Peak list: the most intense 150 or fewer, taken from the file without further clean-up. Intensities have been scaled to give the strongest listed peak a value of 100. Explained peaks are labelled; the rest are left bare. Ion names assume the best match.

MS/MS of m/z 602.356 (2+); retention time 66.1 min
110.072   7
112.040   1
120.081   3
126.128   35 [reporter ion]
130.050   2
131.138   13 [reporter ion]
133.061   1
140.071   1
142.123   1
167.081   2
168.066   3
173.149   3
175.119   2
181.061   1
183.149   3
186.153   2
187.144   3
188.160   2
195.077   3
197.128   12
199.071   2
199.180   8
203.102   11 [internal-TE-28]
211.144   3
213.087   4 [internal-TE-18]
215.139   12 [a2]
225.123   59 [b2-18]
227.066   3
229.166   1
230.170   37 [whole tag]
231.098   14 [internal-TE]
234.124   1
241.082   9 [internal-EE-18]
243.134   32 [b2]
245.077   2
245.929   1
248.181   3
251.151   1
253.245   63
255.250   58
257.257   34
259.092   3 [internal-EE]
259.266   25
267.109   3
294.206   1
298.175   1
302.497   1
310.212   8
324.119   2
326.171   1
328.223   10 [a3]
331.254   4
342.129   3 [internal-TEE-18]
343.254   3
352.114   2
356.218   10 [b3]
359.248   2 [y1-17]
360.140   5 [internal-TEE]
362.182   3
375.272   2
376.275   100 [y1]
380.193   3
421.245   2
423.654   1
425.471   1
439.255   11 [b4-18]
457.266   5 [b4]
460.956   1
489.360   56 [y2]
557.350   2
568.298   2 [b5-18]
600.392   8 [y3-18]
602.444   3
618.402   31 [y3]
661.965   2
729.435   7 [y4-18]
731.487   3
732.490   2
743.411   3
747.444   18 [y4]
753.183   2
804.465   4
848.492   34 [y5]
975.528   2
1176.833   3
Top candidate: (ac)-SLITEEIK(tmt) - confident
Modified residues: acetylation on the N-terminus and a TMT 6/10/11-plex tag on K8; Molecular formula: C51[13C]4H95N10[15N]O18; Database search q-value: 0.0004; Protein: Uncharacterized protein (KIW84_030667, A0A9D4XT07); Protein positions: 2-9; Measured neutral mass: 1202.697 Da; Residues the ladder does not order: S1-L2

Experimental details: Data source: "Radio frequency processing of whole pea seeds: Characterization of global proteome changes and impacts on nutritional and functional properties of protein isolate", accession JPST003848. Derived from Lathyrus oleraceus subsp. oleraceus. Sample details: material: seed protein isolate. Digest: trypsin. These spectra were measured on Q Exactive.